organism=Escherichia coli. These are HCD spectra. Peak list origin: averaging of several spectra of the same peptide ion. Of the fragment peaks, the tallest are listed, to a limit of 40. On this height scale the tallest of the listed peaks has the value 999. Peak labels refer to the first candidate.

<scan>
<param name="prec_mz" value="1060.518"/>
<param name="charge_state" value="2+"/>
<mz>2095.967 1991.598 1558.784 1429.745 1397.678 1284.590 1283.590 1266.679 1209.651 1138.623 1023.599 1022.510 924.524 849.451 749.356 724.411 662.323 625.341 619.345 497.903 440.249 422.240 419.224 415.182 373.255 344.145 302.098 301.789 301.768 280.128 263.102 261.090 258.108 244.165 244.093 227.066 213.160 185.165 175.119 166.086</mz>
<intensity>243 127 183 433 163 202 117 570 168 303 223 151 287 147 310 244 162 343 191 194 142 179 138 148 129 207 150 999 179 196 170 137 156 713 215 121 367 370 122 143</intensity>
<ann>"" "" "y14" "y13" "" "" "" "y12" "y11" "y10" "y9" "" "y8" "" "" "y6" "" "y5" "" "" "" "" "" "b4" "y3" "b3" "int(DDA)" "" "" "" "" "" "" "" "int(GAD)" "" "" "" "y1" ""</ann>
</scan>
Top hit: LDDAFEYGADVSIVHDVVR
Match confidence: 99%
Could also be: n/a
PTMs: none
Molecular formula: C94H142N24O32
Calculated mass: 2119.0222 Da
Share of listed intensity explained: 38%
Backbone bonds with an ion: 13 of 18
Protein match: Uncharacterized protein YubJ (yubJ, P0C243)
Location: 54-72
Species: Escherichia coli